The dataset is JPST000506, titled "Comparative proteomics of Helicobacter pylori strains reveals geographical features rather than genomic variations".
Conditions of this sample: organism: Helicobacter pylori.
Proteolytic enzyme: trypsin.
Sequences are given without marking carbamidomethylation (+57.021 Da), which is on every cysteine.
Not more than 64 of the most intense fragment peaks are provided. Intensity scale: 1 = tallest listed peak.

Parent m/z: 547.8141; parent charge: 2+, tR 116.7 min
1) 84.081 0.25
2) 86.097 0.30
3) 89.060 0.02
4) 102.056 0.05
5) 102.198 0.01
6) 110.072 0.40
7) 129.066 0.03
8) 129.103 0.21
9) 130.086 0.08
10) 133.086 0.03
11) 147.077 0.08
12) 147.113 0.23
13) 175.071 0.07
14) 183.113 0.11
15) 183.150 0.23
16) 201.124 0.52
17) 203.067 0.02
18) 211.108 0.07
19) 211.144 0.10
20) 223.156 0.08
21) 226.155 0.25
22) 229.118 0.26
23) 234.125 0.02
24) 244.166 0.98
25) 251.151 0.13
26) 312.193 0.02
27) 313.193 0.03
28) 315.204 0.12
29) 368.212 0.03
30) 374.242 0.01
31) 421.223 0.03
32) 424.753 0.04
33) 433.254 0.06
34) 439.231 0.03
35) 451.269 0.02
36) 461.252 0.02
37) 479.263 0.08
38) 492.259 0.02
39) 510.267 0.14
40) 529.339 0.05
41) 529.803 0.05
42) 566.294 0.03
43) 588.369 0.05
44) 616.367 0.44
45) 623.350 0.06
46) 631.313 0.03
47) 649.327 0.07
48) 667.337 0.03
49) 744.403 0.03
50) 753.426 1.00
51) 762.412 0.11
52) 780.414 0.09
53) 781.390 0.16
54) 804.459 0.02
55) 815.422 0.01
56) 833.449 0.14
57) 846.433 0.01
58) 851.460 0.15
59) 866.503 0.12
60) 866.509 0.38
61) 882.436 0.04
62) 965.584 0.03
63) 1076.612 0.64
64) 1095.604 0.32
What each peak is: y1 +K (147.113), y2 +P (244.166), y3 +A (315.204), y5 +TL (529.339), y6 +S (616.367), y7 +H (753.426), y8 +I (866.509), y9 +V (965.584), b2 +EV (229.118), b4 +IH (479.263), b5 +S (566.294), b6 +T (667.337), b8 +LA (851.460), y1-18 (129.103), y1-17 (130.086), y2-18 (226.155), y7-18^2+ (368.212), y8-18^2+ (424.753), b2-18 (211.108), b4-18 (461.252), b6-18 (649.327), b7-18 (762.412), b8-18 (833.449), a1 (102.056), a2 (201.124), a4 (451.269), int. IH-28 (223.156), int. IH (251.151), int. IHST (439.231), immonium K-17 (84.081), immonium L/I (86.097), immonium H (110.072)
Match: EVIHSTLAPK
Assignment confidence: high, 99%
Alternatives: -
Mods: none; Chemical formula: C49H83N13O15; Theoretical neutral mass: 1093.6132 Da; Bond coverage: 9 of 9; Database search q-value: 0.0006; Precursor neutral mass: 1093.614 Da; Order taken from the database: none